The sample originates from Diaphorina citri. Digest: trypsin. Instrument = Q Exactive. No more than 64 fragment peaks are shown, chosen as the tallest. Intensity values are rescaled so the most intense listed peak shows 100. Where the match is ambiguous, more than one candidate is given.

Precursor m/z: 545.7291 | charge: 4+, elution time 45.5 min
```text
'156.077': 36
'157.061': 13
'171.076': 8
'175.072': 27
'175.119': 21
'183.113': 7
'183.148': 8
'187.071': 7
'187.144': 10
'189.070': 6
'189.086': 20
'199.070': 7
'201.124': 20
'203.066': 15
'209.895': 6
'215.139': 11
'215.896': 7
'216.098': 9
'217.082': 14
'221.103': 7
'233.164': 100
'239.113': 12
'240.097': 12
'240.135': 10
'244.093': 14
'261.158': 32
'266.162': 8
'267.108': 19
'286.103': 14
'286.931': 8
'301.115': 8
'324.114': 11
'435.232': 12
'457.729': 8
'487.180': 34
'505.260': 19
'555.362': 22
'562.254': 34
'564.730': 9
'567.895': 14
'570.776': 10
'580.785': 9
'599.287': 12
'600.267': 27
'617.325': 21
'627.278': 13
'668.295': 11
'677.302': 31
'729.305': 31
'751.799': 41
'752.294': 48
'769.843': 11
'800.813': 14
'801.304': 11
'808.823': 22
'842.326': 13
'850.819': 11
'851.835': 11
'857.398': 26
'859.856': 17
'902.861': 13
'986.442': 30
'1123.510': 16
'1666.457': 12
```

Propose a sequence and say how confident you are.
FLDSTNC[Methylthio]TEHEKELYC[Methylthio]R, very strong

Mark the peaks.
ion	m/z
int. ST-H2O	171.08
int. DS-CO	175.07
y1	175.12
int. ST	189.09
int. DS	203.07
int. TN	216.10
a2	233.16
int. EH-CO	239.11
y3++	244.09
b2	261.16
int. EH	267.11
y2	324.11
y3	487.18
y8++	562.25
y4	600.27
y10-H2O++	668.30
y10++	677.30
y5	729.31
y11++	751.80
y11++ 13C	752.29
y12++	808.82
y6	857.40
y14++	902.86
y7	986.44
y8	1123.51